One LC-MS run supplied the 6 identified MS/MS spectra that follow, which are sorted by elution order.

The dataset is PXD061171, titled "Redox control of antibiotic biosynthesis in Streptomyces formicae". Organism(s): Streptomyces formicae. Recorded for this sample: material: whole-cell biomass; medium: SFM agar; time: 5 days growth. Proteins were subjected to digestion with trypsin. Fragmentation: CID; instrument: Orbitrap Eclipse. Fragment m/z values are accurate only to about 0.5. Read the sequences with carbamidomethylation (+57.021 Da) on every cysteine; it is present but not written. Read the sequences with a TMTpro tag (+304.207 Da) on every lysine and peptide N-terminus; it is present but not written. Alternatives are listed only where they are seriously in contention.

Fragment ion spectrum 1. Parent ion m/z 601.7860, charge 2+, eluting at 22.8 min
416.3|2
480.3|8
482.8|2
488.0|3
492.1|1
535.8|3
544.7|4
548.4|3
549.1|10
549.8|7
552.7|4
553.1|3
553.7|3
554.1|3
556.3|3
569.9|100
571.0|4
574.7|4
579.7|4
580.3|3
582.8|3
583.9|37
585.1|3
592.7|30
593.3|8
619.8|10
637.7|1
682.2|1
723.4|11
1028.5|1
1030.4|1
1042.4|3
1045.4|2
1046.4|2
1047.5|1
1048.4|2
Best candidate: SESDGM[Oxidation]TR (confidence 0.90)
Modifications: oxidation on M6
Explained intensity: 18%
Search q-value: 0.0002
Peak labels: 480.3 is y4, 723.4 is b4, 1028.5 is b7, 580.3 is a3, 592.7 is parent-H2O^2+

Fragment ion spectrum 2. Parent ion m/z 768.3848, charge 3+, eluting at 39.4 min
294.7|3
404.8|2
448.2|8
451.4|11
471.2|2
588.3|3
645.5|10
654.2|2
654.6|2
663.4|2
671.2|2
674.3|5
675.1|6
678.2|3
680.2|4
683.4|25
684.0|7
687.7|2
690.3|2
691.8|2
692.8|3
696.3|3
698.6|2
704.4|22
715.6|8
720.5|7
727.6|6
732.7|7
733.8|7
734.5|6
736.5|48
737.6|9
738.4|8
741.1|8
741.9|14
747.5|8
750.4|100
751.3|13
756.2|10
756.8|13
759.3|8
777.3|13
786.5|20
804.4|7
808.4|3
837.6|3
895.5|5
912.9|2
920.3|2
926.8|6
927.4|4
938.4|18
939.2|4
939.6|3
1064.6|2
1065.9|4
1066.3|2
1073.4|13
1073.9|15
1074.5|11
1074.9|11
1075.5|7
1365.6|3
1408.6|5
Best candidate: TTQDSTPSGNDSYGHK (confidence 0.99)
Modifications: only the fixed ones
Explained intensity: 40%
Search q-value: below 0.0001
Peak labels: 451.4 is y1, 588.3 is y2, 294.7 is y2^2+, 645.5 is y3, 808.4 is y4, 404.8 is y4^2+, 895.5 is y5, 448.2 is y5^2+, 1365.6 is y10, 683.4 is y10^2+, 733.8 is y11^2+, 777.3 is y12^2+, 750.4 is b4, 837.6 is b5, 938.4 is b6, 1408.6 is b11, 751.3 is b4 isotope, 939.2 is b6 isotope

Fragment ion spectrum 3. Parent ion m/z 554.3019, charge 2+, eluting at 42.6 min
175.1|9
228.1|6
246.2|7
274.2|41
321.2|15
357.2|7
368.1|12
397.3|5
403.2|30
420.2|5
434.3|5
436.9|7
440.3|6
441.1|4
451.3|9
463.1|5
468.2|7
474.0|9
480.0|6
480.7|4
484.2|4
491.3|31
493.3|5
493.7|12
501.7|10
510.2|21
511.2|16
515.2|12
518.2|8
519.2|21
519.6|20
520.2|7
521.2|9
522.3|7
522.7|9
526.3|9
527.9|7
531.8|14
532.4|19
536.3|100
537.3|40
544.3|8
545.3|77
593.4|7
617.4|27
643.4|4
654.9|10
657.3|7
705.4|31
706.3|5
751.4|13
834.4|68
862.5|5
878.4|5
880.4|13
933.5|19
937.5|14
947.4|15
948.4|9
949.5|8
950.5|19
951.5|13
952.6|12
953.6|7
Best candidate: ADVDEVR (confidence 0.98)
Modifications: only the fixed ones
Explained intensity: 36%
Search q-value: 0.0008
Peak labels: 175.1 is y1, 274.2 is y2, 403.2 is y3, 518.2 is y4, 617.4 is y5, 491.3 is b2, 705.4 is b4, 834.4 is b5, 933.5 is b6, 545.3 is parent-H2O^2+, 706.3 is b4 isotope

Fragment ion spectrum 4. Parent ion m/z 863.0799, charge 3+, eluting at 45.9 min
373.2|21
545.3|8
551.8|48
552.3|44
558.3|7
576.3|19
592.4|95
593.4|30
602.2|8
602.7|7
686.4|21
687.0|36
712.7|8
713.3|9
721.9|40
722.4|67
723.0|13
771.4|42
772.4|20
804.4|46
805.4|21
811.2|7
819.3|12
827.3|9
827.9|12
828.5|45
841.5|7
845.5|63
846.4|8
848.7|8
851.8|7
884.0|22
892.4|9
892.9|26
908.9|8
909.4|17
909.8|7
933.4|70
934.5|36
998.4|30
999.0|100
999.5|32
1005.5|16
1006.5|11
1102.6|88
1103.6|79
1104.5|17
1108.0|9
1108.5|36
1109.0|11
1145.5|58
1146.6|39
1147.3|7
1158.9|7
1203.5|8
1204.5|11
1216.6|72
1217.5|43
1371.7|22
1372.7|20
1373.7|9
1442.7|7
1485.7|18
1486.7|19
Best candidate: ATDPDEPDAPATPPHPEGDTPR (confidence 0.99)
Modifications: only the fixed ones
Explained intensity: 61%
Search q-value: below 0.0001
Peak labels: 373.2 is y3, 545.3 is y5, 771.4 is y7, 1005.5 is y9, 1102.6 is y10, 551.8 is y10^2+, 1203.5 is y11, 602.2 is y11^2+, 1371.7 is y13, 686.4 is y13^2+, 1442.7 is y14, 721.9 is y14^2+, 827.9 is y16^2+, 892.9 is y17^2+, 998.4 is y19^2+, 592.4 is b3, 804.4 is b5, 933.4 is b6, 1145.5 is b8, 1216.6 is b9, 1485.7 is b12, 909.4 is b15^2+, 1108.5 is b19^2+, 1158.9 is b20^2+, 713.3 is y14-NH3^2+ or y14-H2O^2+, 593.4 is b3 isotope, 772.4 is y7 isotope, 805.4 is b5 isotope, 934.5 is b6 isotope, 1006.5 is y9 isotope, 1146.6 is b8 isotope, 1217.5 is b9 isotope, 1372.7 is y13 isotope, 1486.7 is b12 isotope

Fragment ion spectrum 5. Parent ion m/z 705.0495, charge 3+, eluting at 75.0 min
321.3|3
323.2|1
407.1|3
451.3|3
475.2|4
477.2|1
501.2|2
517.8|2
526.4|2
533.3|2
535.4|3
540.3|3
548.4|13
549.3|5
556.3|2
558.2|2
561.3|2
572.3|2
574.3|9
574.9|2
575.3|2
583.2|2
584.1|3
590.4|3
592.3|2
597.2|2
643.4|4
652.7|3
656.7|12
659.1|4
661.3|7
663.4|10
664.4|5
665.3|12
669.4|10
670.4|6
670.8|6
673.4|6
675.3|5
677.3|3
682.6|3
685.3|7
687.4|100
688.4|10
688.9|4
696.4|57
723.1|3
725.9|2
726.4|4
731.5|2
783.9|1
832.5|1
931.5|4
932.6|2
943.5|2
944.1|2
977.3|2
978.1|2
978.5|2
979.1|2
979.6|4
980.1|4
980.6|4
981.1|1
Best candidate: TEPVAESFGDIDPK (confidence 0.90)
Modifications: only the fixed ones
Explained intensity: 18%
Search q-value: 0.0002
Peak labels: 451.3 is y1, 548.4 is y2, 663.4 is y3, 656.7 is y9^2+, 535.4 is b2, 669.4 is b10^2+, 574.3 is b8-H2O^2+, 549.3 is y2 isotope, 664.4 is y3 isotope

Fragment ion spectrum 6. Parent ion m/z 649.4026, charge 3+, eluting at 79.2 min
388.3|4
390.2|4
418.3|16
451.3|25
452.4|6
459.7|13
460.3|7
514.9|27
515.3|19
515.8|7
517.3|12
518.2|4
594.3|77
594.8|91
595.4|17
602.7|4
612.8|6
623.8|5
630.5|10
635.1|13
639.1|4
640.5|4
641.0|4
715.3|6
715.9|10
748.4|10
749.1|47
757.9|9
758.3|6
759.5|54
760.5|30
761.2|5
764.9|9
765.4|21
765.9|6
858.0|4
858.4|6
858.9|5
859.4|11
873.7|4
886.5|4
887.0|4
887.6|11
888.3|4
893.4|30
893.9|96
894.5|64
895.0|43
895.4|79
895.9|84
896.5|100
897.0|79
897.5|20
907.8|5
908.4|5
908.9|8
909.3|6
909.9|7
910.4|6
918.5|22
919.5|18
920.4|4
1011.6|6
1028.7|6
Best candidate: LVLELRPPGTDK (confidence 0.99)
Modifications: only the fixed ones
Explained intensity: 28%
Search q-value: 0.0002
Peak labels: 451.3 is y1, 918.5 is y6, 459.7 is y6^2+, 594.8 is y8^2+, 715.9 is y10^2+, 765.4 is y11^2+, 418.3 is b1, 517.3 is b2, 630.5 is b3, 759.5 is b4, 1028.7 is b6, 514.9 is b6^2+, 640.5 is b9^2+, 748.4 is b11^2+, 1011.6 is b6-NH3, 390.2 is a1, 452.4 is y1 isotope, 518.2 is b2 isotope, 760.5 is b4 isotope